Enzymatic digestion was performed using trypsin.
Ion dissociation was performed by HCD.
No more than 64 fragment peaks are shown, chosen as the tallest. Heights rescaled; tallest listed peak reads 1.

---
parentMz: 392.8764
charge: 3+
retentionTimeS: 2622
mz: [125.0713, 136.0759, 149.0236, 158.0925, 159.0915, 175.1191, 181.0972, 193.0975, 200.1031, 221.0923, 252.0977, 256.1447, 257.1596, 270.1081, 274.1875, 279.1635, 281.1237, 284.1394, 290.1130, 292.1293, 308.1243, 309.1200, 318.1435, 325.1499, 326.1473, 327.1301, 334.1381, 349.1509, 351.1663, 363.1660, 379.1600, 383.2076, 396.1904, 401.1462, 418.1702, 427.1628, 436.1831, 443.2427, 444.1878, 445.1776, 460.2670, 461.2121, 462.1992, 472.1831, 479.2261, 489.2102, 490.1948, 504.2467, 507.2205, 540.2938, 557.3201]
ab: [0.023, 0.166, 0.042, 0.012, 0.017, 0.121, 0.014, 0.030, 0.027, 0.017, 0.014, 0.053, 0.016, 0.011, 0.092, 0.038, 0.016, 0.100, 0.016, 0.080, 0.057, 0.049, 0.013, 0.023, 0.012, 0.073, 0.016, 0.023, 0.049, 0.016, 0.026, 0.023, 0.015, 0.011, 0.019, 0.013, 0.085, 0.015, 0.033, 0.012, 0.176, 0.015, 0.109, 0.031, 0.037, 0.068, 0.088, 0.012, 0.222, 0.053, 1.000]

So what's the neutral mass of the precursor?
It comes to 1175.607 Da, via (m/z − 1.00728) × 3.

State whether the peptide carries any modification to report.
None.

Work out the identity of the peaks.
175.1191 -> y(1) +R, 274.1875 -> y(2) +V, 460.2670 -> y(3) +W, 557.3201 -> y(4) +P, 279.1635 -> y(4)++, 308.1243 -> b(3) +SGY, 436.1831 -> b(4) +Q, 507.2205 -> b(5) +A, 158.0925 -> y(1)-NH3, 257.1596 -> y(2)-NH3, 443.2427 -> y(3)-NH3, 540.2938 -> y(4)-NH3, 290.1130 -> b(3)-H2O, 418.1702 -> b(4)-H2O, 489.2102 -> b(5)-H2O, 490.1948 -> b(5)-NH3, 479.2261 -> a(5), 193.0975 -> internal GY-CO, 200.1031 -> internal QA, 221.0923 -> internal GY, 256.1447 -> internal PW-CO, 284.1394 -> internal PW, 292.1293 -> internal YQ, 349.1509 -> internal GYQ, 363.1660 -> internal YQA, 383.2076 -> internal PWV, 136.0759 -> immonium Y, 159.0915 -> immonium W

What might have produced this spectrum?
SGYQALPWVR
Chance of being right: 0.99

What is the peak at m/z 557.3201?
The m/z 557.3201 peak is y(4), meaning the last 4 residues (PWVR), charge 1+.

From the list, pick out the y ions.
y1, y2, y3 and y4.

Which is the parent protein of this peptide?
AP-1 complex subunit mu-2 (AP1M2, Q9Y6Q5), residues 401 to 410; number of other genes with the same peptide: 1.

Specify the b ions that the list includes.
b3, b4 and b5.